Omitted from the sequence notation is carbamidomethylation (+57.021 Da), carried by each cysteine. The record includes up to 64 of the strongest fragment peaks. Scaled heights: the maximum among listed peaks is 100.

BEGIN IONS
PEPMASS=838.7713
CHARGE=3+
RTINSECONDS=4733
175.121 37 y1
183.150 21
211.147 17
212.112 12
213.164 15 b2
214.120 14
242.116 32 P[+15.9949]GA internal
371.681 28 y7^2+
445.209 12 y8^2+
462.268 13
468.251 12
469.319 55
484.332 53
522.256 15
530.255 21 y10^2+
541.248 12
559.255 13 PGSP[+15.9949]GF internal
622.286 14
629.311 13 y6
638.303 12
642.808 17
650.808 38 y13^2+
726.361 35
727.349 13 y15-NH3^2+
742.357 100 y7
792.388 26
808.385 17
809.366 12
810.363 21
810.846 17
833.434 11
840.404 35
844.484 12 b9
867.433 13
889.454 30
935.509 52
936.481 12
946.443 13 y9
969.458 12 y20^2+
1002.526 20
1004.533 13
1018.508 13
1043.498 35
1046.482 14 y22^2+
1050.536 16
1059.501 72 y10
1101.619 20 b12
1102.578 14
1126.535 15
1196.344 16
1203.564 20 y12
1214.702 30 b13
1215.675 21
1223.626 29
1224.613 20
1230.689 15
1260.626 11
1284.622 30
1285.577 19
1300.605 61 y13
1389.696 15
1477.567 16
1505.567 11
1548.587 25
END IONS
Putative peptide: IVPLPGPP[+15.9949]GAEGLPGSP[+15.9949]GFP[+15.9949]GPQGDR 25%; IVPLPGPP[+15.9949]GAEGLP[+15.9949]GSPGFP[+15.9949]GPQGDR 5%
Too few site-determining ions to place the modification firmly.
Neutral mass: 2513.292 Da

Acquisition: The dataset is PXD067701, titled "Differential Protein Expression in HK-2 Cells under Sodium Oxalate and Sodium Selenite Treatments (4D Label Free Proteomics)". The sample material stems from Homo sapiens. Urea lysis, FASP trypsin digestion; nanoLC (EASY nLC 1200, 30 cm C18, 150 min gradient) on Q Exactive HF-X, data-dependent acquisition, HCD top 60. Recorded for this sample: strain: HK-2; material: cells. Proteolysis was carried out with trypsin. Fragment ions were generated by HCD.